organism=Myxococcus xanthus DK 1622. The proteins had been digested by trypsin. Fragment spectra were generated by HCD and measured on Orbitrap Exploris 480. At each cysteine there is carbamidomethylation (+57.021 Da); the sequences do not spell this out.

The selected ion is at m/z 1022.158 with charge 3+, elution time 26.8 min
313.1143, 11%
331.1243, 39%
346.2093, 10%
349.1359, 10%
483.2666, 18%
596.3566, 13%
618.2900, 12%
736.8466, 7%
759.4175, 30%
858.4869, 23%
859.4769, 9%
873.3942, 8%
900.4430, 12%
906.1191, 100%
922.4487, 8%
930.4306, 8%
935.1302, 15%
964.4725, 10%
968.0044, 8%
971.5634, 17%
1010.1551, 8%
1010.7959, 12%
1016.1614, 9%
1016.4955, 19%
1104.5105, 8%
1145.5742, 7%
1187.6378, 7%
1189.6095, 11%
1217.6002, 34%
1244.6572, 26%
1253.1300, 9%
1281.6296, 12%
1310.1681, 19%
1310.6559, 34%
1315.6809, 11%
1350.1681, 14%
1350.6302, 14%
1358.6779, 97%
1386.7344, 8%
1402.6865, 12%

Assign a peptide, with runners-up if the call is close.
SSSSPGGAGSNELRFEDAAGSELVYLHAQK
Est. probability: 99%

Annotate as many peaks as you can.
b4-H2O (331.1243) | y3 (346.2093) | b4 (349.1359) | y4 (483.2666) | y5 (596.3566) | y6 (759.4175) | y7 (858.4869) | y27^3 (935.1302) | y8 (971.5634) | p-H2O^3 (1016.1614) | p-NH3^3 (1016.4955) | y20^2 (1145.5742) | y10 (1187.6378) | y22^2 (1217.6002) | y11 (1244.6572) | y23^2 (1253.1300) | y24^2 (1281.6296) | y25^2 (1310.1681) | y12 (1315.6809) | y26-NH3^2 (1350.1681) | y26^2 (1358.6779) | y13 (1386.7344)